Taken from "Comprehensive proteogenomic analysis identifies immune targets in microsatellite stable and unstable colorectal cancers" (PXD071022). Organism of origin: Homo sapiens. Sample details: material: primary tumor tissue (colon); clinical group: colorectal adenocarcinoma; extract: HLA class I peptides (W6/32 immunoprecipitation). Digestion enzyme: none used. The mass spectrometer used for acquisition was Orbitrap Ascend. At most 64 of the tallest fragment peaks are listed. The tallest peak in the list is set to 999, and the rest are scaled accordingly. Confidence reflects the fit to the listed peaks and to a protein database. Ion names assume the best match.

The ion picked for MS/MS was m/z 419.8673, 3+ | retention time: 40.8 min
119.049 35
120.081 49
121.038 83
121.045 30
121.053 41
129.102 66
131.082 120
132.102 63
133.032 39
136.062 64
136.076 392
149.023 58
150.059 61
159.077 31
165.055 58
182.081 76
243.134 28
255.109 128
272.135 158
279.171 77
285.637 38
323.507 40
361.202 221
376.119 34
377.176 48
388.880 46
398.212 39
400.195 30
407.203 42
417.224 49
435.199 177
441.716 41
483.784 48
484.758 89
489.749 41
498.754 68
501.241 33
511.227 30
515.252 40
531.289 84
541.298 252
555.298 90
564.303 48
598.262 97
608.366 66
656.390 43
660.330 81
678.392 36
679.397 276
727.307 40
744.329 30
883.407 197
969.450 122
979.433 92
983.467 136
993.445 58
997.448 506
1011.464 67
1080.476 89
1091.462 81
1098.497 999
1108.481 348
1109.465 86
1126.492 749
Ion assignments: 132.102 -> y1 | 531.289 -> y4 | 660.330 -> y5 | 272.135 -> b2 | 435.199 -> b3 | 598.262 -> b4 | 727.307 -> b5 | 883.407 -> b6 | 997.448 -> b7 | 1126.492 -> b8 | 243.134 -> y2-H2O | 255.109 -> b2-NH3 | 979.433 -> b7-H2O | 1108.481 -> b8-H2O | 1109.465 -> b8-NH3 | 407.203 -> a3 | 969.450 -> a7 | 1098.497 -> a8 | 400.195 -> internal ERN | 136.076 -> imm. Y
Best hit: DRYYERNEL - 99%
Formula: C54H80N16O19 | Explained intensity: 59% | Cleavages seen: 7 of 8 | Observed mass: 1256.580 Da